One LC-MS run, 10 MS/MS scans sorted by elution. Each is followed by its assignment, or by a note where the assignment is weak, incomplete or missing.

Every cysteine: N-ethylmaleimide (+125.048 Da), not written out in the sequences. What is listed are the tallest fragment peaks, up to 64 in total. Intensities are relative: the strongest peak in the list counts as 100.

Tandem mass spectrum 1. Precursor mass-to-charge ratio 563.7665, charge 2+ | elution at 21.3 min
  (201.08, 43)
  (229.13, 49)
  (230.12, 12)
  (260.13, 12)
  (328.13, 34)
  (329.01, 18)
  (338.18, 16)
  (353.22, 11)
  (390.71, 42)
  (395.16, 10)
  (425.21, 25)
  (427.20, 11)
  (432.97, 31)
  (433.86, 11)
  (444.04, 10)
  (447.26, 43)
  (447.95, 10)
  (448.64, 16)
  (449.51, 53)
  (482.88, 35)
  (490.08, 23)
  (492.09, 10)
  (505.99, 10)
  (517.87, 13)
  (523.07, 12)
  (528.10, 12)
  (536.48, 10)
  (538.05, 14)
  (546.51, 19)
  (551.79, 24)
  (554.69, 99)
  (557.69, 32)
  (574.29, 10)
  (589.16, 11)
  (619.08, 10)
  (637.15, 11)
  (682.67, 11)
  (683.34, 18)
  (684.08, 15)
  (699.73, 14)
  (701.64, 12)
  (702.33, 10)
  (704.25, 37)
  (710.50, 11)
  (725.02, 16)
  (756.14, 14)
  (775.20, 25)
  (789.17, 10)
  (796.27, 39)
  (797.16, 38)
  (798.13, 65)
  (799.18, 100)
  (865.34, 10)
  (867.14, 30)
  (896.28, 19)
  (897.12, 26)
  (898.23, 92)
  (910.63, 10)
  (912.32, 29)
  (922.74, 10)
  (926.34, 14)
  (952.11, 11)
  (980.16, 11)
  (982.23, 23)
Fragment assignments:
a2	201.08
b2	229.13
b3	328.13
y2	338.18
y3	425.21
y7++	448.64
b6-NH3	683.34
y7	896.28
Assignment: DLVDQESYR picked at isotope +2
Certainty: very high
Elemental formula: C47H73N13O19; Calculated monoisotopic mass: 1123.5146 Da; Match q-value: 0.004

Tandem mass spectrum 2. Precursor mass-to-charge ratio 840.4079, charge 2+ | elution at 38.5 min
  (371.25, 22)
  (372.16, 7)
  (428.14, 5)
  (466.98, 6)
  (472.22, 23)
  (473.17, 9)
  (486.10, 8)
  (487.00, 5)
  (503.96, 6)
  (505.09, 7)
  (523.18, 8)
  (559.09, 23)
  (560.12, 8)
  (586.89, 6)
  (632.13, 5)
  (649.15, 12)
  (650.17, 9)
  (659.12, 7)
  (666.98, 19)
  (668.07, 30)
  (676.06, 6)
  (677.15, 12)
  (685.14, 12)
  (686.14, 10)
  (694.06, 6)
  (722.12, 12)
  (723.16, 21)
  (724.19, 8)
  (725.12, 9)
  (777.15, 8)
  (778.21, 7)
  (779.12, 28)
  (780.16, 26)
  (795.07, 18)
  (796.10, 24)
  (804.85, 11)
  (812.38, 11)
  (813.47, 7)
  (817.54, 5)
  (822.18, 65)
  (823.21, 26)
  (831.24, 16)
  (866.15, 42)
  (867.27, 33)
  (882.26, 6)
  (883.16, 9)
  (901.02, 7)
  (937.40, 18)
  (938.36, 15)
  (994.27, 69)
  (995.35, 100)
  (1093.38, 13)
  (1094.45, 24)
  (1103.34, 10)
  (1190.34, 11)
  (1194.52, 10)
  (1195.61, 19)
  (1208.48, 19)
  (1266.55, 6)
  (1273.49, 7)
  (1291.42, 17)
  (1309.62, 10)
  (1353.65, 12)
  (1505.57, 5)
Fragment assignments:
y3	371.25
y3 iso1	372.16
b4-H2O	466.98
y4	472.22
y4 iso1	473.17
y5	559.09
y5 iso1	560.12
b6-H2O	666.98
b6	685.14
y6	722.12
y7	779.12
b8-H2O	795.07
y8	866.15
b9-H2O	882.26
y9	937.40
y10	994.27
y11	1093.38
y12	1194.52
Assignment: YYSATVGASGYSTPVR picked at isotope +1
Certainty: very high
Elemental formula: C75H111N19O25; Calculated monoisotopic mass: 1677.7999 Da; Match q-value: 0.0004

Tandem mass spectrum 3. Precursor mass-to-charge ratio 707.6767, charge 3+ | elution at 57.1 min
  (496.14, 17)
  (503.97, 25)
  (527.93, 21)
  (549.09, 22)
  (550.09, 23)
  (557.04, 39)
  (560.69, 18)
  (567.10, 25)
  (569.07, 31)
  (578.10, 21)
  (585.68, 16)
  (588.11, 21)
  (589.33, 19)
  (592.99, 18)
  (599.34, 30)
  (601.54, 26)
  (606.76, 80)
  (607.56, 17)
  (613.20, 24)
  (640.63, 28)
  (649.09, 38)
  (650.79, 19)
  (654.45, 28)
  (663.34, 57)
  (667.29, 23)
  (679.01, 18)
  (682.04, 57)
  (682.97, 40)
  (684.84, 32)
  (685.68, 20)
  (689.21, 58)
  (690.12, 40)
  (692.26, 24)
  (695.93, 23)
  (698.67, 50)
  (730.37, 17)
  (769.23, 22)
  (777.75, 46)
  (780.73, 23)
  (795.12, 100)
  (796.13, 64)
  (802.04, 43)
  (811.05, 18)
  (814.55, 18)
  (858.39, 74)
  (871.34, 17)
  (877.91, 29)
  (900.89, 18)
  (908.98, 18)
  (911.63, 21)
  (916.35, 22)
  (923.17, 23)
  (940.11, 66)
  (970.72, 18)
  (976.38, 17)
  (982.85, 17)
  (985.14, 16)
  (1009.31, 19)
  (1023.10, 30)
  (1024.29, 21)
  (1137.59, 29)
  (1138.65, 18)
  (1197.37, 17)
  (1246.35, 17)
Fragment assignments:
y4	496.14
b10++ or y5-H2O	549.09
b5-H2O or y5-NH3	550.09
y5	567.10
y10++	569.07
b11++	606.76
b12++	663.34
y6	682.04
b7	769.23
b14++	777.75
y7	795.12
y7 iso1	796.13
y17++	940.11
y9	1023.10
y9 iso1	1024.29
Assignment: IKPNDSNDVNDLLDAEGYK picked at isotope +1
Certainty: very high
Elemental formula: C90H142N24O35; Calculated monoisotopic mass: 2119.0069 Da; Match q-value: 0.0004

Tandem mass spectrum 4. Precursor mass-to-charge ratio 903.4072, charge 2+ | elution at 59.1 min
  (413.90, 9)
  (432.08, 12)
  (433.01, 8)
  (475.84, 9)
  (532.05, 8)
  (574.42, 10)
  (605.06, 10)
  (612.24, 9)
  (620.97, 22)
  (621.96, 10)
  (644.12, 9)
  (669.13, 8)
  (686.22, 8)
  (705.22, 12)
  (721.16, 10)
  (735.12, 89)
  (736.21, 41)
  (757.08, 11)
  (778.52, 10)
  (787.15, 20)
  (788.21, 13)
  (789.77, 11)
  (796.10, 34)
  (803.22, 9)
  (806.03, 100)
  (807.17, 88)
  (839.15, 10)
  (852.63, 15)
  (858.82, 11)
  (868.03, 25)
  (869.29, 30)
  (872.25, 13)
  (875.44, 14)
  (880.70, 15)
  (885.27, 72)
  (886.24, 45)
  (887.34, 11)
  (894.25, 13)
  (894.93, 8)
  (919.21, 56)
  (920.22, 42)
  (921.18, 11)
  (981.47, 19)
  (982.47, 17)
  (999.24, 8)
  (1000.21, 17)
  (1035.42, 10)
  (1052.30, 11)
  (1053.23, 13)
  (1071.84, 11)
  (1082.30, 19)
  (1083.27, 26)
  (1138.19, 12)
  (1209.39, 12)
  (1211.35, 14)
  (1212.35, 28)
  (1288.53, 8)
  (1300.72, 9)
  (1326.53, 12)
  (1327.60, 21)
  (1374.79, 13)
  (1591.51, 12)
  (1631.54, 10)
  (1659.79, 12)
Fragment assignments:
y5	620.97
y5 iso1	621.96
b6-H2O	705.22
y6	735.12
y6 iso1	736.21
y13++	796.10
y7	806.03
y8	919.21
y8 iso1	920.22
b8	999.24
b9-H2O	1052.30
y9	1082.30
y10	1211.35
y11	1326.53
Assignment: ITTYDEYLANDEMAR picked at isotope +1
Certainty: very high
Elemental formula: C77H117N19O29S; Calculated monoisotopic mass: 1803.7985 Da; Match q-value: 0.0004

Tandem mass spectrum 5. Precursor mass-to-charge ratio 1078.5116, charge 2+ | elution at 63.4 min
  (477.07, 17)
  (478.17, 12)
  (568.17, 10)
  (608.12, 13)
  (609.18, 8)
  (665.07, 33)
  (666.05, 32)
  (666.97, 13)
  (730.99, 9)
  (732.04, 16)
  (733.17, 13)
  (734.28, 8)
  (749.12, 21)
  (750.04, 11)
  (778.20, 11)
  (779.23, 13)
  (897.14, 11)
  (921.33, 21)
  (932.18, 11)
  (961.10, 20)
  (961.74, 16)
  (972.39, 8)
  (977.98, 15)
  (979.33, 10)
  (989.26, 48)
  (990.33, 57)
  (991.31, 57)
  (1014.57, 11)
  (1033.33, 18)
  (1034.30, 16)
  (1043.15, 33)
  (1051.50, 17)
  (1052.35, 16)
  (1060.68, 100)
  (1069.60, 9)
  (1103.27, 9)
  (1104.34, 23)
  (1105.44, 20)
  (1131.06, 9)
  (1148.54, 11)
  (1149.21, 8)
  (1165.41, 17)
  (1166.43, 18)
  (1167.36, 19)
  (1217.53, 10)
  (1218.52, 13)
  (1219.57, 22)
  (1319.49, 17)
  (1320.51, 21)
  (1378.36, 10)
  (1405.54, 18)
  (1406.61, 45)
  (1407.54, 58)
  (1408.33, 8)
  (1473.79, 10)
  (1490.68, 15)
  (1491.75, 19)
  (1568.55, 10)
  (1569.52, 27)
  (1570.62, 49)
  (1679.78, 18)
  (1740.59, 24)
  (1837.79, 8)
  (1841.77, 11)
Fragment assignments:
y5	477.07
b6-H2O	568.17
y6	608.12
y7	665.07
b7-NH3	732.04
b7	749.12
b7 iso1	750.04
y8	778.20
y10-NH3	972.39
y10	989.26
b10-H2O	1033.33
b10	1051.50
y11	1104.34
y11 iso1	1105.44
b11-NH3	1149.21
b11	1166.43
y12	1218.52
y13	1319.49
y14	1406.61
b14	1490.68
y15	1569.52
Assignment: NSITGLYSTNN(+0.98)PNLGMGTGDK picked at isotope +1
Certainty: low
Not ruled out: NSITGLYSTNNPN(+0.98)LGMGTGDK picked at isotope +1, very low; NSITGLYSTN(+0.98)NPNLGMGTGDK picked at isotope +1, very low

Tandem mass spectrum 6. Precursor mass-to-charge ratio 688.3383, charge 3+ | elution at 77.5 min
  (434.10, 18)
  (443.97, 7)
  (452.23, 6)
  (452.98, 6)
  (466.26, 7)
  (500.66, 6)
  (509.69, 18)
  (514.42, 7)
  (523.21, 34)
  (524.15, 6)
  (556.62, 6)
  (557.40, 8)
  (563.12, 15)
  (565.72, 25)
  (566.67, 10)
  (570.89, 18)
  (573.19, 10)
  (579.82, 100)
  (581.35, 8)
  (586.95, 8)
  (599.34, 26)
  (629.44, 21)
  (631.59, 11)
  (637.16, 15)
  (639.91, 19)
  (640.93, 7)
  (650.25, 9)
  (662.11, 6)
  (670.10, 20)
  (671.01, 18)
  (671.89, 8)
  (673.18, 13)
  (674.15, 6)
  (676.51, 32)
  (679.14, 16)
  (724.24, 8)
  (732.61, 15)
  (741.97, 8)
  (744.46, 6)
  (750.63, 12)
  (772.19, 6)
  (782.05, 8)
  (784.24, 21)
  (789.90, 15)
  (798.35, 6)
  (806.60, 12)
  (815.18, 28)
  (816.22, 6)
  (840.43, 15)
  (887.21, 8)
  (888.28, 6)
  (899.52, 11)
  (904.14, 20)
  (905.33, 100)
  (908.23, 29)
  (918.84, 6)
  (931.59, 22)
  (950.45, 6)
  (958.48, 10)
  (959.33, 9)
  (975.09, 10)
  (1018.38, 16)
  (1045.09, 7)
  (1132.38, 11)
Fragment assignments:
y3	434.10
b9++	466.26
y8++	509.69
b10++	523.21
y4	563.12
b11-H2O++	570.89
b11++	579.82
b12++	637.16
y5	676.51
y12++	732.61
b8	784.24
y15++ or b16-H2O++	899.52
y7	905.33
b16++	908.23
y8	1018.38
y9	1132.38
Assignment: AGHYAVGQFNIN(+0.98)NLEWTK
Certainty: low
Not ruled out: AGHYAVGQFNINN(+0.98)LEWTK, low

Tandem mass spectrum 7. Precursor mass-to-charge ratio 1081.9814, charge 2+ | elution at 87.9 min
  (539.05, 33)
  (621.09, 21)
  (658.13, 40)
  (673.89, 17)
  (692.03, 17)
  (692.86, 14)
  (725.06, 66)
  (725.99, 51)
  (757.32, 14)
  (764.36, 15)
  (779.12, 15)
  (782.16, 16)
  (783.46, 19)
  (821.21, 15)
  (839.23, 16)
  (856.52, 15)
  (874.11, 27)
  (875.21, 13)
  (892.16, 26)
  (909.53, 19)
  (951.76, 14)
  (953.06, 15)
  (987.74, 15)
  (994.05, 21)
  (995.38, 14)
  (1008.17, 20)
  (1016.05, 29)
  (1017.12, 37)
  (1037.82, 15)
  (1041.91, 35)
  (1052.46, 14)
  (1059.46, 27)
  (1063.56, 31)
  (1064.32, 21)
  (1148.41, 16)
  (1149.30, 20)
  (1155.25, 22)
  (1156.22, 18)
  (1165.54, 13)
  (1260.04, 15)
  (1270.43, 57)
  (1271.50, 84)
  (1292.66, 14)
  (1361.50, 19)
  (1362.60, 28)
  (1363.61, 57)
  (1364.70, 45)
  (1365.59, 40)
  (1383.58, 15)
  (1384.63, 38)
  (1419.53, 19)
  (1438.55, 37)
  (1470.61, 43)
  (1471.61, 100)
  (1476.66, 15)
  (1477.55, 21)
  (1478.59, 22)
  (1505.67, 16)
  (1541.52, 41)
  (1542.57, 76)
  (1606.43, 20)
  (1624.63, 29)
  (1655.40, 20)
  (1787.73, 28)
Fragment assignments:
y4	539.05
b6	621.09
b7	692.03
y5	725.06
b8	779.12
y6-NH3	821.21
b9	892.16
y15++	909.53
y7	953.06
y9	1155.25
y9 iso1	1156.22
y10	1270.43
y11	1383.58
b14-H2O	1419.53
y12	1470.61
y13	1541.52
Assignment: ASGEYIASLDSDDIWYDNK picked at isotope +1
Certainty: very high
Elemental formula: C95H136N22O36; Calculated monoisotopic mass: 2160.9488 Da; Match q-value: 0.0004

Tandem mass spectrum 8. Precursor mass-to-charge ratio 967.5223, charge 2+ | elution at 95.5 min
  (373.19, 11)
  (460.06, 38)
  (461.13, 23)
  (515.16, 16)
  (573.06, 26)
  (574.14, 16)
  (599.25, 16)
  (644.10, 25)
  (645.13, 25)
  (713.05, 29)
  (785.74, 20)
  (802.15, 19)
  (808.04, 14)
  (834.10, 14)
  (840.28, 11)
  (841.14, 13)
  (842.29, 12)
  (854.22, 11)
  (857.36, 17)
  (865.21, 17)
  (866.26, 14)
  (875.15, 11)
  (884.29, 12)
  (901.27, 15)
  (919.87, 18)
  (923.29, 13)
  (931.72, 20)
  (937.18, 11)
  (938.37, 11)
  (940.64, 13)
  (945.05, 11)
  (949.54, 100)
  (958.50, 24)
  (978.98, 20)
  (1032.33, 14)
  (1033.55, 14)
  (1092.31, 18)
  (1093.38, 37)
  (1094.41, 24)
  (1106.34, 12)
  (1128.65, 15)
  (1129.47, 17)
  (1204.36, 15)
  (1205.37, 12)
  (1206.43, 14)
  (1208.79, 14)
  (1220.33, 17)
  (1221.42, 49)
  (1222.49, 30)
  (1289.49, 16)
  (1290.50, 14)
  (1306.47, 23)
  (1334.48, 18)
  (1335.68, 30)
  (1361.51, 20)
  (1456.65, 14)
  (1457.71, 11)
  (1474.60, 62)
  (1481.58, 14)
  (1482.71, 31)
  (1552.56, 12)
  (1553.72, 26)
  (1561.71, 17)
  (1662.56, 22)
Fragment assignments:
y3	373.19
y4	460.06
y5	573.06
b6	599.25
y6	644.10
b8	840.28
y10	1093.38
y10 iso1	1094.41
y11-NH3	1204.36
y11-NH3 iso1	1205.37
y11	1221.42
y11 iso1	1222.49
b12	1289.49
b12 iso1	1290.50
y12	1334.48
b14-NH3	1456.65
b14-NH3 iso1	1457.71
y13	1481.58
y14	1552.56
Assignment: APLVAFIQN(+0.98)NGYAISTPR picked at isotope +1
Certainty: low
Not ruled out: APLVAFIQNN(+0.98)GYAISTPR picked at isotope +1, very low

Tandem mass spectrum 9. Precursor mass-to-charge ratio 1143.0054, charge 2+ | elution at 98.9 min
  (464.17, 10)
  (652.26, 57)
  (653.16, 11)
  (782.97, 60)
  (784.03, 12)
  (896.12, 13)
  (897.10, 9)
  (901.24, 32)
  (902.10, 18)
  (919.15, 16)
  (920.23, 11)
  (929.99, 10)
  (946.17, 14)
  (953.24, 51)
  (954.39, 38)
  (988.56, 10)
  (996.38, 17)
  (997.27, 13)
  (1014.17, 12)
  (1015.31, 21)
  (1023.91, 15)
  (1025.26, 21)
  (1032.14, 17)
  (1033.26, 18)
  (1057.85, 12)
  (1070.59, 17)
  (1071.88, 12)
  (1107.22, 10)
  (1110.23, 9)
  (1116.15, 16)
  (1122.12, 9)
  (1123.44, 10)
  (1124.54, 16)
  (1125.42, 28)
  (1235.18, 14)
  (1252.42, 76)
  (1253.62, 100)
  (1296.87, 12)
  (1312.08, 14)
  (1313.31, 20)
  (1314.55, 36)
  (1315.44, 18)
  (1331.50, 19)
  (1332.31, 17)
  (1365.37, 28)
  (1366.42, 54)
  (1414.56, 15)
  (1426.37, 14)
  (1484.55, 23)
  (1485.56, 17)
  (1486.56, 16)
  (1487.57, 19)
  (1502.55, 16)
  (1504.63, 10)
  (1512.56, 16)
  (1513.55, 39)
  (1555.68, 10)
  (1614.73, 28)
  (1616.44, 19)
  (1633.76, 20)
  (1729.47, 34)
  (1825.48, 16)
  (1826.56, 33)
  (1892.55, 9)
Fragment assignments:
y4	464.17
y6	652.26
y7	782.97
y7 iso1	784.03
y8	896.12
y8 iso1	897.10
b8-H2O	901.24
b8-H2O iso1	902.10
b8	919.15
b8 iso1	920.23
y9	953.24
y9 iso1	954.39
b9-H2O	1014.17
b9	1032.14
y12	1253.62
b12-H2O	1314.55
y13	1366.42
b14-H2O	1484.55
b14	1502.55
y14	1513.55
y15	1614.73
b15-NH3	1616.44
b15	1633.76
y16	1729.47
y17	1892.55
Assignment: SGFTYDTFINN(+0.98)AGLMSTDSDK
Certainty: low
Not ruled out: SGFTYDTFIN(+0.98)NAGLMSTDSDK, low

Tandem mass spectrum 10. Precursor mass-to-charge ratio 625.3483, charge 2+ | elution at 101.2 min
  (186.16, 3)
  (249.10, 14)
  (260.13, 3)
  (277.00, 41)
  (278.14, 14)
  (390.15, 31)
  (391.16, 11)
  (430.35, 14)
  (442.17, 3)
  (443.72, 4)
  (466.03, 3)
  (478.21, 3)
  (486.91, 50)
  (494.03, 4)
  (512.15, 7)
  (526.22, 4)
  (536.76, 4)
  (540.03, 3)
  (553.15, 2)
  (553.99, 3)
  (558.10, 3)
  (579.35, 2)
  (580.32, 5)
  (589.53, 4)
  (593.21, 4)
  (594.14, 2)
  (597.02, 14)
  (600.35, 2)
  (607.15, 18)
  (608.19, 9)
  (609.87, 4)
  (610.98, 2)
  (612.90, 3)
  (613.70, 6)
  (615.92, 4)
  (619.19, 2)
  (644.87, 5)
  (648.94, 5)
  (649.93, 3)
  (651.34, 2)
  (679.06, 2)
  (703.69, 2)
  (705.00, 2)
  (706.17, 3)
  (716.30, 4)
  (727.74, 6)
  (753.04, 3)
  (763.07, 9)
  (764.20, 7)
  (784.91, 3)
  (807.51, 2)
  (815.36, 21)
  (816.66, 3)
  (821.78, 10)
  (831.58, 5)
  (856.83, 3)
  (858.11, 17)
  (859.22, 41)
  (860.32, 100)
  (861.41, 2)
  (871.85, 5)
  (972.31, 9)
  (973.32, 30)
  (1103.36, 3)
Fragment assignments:
a2	249.10
y2	260.13
b2	277.00
b3	390.15
b3 iso1	391.16
y7++	430.35
b4	486.91
b6	763.07
y7	859.22
b7	860.32
b7 iso1	861.41
y8	972.31
Assignment: FELPIYPELK picked at isotope +1
Certainty: high
Elemental formula: C62H93N11O16; Calculated monoisotopic mass: 1247.6802 Da; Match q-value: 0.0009

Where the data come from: Protease: trypsin. How were the spectra acquired? On Orbitrap Fusion Lumos, using CID. MS2 resolution: low (0.5 m/z tolerance).